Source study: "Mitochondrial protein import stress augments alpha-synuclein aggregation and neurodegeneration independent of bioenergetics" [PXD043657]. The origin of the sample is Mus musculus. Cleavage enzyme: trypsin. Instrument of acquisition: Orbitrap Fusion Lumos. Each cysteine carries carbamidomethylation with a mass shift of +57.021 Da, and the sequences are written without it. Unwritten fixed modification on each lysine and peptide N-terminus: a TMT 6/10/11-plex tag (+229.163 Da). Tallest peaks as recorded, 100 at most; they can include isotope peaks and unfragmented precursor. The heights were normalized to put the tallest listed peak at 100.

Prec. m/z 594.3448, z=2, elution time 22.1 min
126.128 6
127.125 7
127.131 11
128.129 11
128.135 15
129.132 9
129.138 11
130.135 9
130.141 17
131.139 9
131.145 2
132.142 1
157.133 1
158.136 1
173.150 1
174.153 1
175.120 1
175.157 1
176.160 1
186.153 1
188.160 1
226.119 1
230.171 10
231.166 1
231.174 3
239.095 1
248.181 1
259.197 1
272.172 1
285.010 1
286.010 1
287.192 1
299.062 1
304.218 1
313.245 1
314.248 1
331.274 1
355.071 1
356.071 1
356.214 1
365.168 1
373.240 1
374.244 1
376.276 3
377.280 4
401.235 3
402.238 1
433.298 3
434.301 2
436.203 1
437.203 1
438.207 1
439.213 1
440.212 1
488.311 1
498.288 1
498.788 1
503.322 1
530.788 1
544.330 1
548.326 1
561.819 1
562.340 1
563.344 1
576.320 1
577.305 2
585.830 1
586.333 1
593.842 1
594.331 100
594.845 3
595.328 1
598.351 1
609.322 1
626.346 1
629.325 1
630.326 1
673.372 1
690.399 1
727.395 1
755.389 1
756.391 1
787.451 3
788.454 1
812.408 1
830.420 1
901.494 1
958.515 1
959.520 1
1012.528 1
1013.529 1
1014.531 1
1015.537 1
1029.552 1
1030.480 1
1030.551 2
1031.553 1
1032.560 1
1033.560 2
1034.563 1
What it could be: {"GNPQEGK": 0.99}
Elemental formula: C45[13C]8H88N12[15N]2O16
Monoisotopic mass: 1186.6712 Da
Intensity explained: 51%
Cleavages seen: 6 of 6
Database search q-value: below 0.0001
Source protein: Choline transporter-like protein (Slc44a2, A0A1L1SU40)
Residues: 157-163
Protein's organism: Mus musculus
Observed mass: 1186.675 Da
Order not shown by the fragments: none
Explained peaks: 126.128 [tag reporter] | 127.125 [tag reporter] | 127.131 [tag reporter] | 128.129 [tag reporter] | 128.135 [tag reporter] | 129.132 [tag reporter] | 129.138 [tag reporter] | 130.135 [tag reporter] | 130.141 [tag reporter] | 131.139 [tag reporter] | 131.145 [tag reporter] | 132.142 [tag reporter isotope] | 230.171 [intact tag] | 231.174 [intact tag isotope] | 259.197 [a1] | 287.192 [b1] | 373.240 [a2] | 374.244 [a2 isotope] | 376.276 [y1] | 401.235 [b2] | 402.238 [b2 isotope] | 433.298 [y2] | 498.288 [b3] | 544.330 [y3-H2O] | 562.340 [y3] | 563.344 [y3 isotope] | 585.830 [p-NH3++] | 586.333 [p-NH3++ isotope] | 598.351 [a4] | 609.322 [b4-NH3] | 626.346 [b4] | 673.372 [y4-NH3] | 690.399 [y4] | 727.395 [a5] | 755.389 [b5] | 756.391 [b5 isotope] | 787.451 [y5] | 788.454 [y5 isotope] | 812.408 [b6] | 901.494 [y6]